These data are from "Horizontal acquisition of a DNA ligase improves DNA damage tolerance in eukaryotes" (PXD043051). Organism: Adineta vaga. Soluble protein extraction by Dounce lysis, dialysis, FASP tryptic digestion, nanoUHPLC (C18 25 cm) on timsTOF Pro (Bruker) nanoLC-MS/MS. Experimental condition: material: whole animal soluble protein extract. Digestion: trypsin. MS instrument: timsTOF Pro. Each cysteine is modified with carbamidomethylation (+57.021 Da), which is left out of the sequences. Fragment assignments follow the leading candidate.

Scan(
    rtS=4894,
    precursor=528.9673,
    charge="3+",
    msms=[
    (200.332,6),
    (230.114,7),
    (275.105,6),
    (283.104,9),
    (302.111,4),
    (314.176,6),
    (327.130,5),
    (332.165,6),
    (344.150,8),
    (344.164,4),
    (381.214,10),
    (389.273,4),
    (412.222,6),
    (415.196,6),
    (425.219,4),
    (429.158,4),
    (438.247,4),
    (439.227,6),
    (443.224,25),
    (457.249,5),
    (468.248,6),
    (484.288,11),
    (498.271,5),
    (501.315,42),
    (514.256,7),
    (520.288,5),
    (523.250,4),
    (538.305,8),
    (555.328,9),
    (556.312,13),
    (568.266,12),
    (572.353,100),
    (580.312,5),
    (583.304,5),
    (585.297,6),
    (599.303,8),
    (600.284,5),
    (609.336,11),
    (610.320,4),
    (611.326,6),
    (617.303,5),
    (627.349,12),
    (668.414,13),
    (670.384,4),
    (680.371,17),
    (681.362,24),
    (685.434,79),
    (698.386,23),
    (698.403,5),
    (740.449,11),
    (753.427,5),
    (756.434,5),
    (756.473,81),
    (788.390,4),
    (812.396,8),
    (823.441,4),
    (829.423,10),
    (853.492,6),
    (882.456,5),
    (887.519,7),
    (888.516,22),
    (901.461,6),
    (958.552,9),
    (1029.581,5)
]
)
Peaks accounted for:
  501.315 y4
  572.353 y5
  685.434 y6
  756.473 y7
  887.519 y8
  958.552 y9
  1029.581 y10
  230.114 b2
  443.224 b4
  556.312 b5
  627.349 b6
  698.386 b7
  829.423 b8
  484.288 y4-17
  555.328 y5-17
  668.414 y6-17
  327.130 b3-17
  425.219 b4-18
  538.305 b5-18
  609.336 b6-18
  610.320 b6-17
  680.371 b7-18
  681.362 b7-17
  812.396 b8-17
  882.456 b9-18
Assignment: TQNVLAAMAIANIVR - 99%
Formula: C68H121N21O20S
Monoisotopic mass: 1583.8817 Da
Precursor mass error: -1.1 ppm
Intensity explained: 69%
Backbone bonds with an ion: 9 of 14
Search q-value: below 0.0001
Measured neutral mass: 1583.880 Da
Order not fixed by the main ion series: T1-Q2, N3-V4, N12-R15